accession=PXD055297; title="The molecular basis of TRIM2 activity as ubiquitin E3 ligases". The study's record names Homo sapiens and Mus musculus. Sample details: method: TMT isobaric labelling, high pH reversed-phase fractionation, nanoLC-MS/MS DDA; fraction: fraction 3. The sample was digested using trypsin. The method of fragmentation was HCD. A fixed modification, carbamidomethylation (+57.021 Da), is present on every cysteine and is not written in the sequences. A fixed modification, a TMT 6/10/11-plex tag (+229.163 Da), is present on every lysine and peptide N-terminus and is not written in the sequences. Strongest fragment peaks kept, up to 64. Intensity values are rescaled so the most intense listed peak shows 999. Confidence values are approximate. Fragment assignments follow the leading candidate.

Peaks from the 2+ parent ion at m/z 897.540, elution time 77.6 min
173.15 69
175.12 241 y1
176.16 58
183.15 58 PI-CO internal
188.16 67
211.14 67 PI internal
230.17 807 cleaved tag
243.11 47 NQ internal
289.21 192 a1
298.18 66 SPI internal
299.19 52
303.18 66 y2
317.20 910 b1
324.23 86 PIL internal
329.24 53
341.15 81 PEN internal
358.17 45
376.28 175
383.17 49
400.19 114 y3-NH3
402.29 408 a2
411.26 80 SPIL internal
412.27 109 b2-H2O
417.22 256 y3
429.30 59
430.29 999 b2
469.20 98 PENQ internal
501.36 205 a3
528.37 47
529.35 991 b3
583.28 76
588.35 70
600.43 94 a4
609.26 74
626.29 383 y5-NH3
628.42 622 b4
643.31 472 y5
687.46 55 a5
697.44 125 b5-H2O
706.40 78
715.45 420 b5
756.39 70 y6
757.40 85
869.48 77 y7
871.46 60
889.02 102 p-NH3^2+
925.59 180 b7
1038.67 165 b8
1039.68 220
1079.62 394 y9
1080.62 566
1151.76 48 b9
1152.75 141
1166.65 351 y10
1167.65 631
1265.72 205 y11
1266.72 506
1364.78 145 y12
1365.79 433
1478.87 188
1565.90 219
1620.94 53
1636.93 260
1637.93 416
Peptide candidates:
1) SIVVSPILIPENQR: very strong, 99%
Elemental formula: C78[13C]4H141N20[15N]O23 | Monoisotopic mass: 1793.0614 Da | Backbone bonds with an ion: 11 of 13 | Measured neutral mass: 1793.065 Da | Order not fixed by the main ion series: P6-I7, P10-E11